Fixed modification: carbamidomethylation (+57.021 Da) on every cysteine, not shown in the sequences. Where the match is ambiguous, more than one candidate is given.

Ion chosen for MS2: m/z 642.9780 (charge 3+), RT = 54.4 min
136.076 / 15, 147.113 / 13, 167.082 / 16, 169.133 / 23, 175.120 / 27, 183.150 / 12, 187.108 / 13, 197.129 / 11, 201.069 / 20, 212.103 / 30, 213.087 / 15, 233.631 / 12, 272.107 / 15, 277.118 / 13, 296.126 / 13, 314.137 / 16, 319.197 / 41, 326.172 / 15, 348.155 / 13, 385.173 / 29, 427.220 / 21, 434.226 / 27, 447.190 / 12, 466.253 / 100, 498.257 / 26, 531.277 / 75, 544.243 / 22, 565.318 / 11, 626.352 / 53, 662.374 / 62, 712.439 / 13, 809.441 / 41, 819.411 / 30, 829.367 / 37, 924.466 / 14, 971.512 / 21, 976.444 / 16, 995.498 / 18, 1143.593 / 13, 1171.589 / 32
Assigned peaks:
- y1 +R, 175.120
- y4 +PHG, 466.253
- y4²⁺, 233.631
- y5 +V, 565.318
- y6 +P, 662.374
- y7 +F, 809.441
- y8 +D, 924.466
- y9 +A, 995.498
- y9²⁺, 498.257
- y15²⁺, 819.411
- b2-H2O, 201.069
- b3-H2O, 272.107
- PSFD internal, 447.190
- PPSFD internal, 544.243
Proposed peptide: MSAPPSFDVADFPVPHGR
Estimated probability: 90%
Precursor mass error: +1.4 ppm | Matched intensity: 41% | Bonds covered: 8 of 17 | Protein: Fe-S cluster assembly protein SufD (sufD, A0ABY6I6X3) | Precursor neutral mass: 1925.912 Da

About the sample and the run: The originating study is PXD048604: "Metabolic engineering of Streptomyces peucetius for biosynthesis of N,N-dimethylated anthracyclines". The sample is from Streptomyces peucetius subsp. caesius. enzyme=trypsin. The spectra come from Q Exactive HF, and fragmentation was by HCD.